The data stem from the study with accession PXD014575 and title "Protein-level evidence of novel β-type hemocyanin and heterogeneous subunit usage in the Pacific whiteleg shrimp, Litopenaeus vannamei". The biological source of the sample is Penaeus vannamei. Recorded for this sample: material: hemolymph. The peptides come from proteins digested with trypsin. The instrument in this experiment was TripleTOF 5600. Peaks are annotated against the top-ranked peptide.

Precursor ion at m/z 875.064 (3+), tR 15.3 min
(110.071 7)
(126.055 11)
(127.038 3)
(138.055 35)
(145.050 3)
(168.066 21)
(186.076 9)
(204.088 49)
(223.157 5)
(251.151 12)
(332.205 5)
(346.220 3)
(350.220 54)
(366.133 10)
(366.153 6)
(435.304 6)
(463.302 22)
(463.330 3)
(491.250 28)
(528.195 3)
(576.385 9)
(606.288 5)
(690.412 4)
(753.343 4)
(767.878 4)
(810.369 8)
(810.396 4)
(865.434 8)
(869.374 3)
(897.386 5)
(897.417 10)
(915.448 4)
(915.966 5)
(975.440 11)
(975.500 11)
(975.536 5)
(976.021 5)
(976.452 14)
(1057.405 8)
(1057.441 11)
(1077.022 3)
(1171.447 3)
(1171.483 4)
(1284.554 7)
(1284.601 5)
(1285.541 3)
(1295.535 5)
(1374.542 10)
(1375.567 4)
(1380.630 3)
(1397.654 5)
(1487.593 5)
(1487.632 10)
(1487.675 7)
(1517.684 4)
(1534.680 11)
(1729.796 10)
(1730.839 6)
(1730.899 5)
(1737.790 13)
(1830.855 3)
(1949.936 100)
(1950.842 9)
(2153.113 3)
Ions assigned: Imm-H at 110.07, ox HexNAc fragment at 138.06, ox HexNAc-2H2O at 168.07, ox HexNAc-H2O at 186.08, ox HexNAc at 204.09, internal-HL-28 at 223.16, internal-HL at 251.15, b3-18 at 332.21, b3 at 350.22, ox HexHexNAc at 366.13, a4 at 435.30, b4 at 463.30, y4 at 491.25, ox Hex2HexNAc at 528.20, b5 at 576.39, y5 at 606.29, y6 at 753.34, y7 at 810.37, y8 at 897.42, y9 at 1057.44, Y2^2 at 1077.02, y10 at 1171.48, y11 at 1284.55, y12-17 at 1380.63, y12 at 1397.65, y13-17 at 1517.68, y13 at 1534.68, Y1 at 1949.94
Peptide call: LVHLLNC[Carbamidomethyl]SGFDQTSR, glycosylated (about 876 Da of glycan, composition uncertain) (highly likely)
Measured neutral mass: 2622.170 Da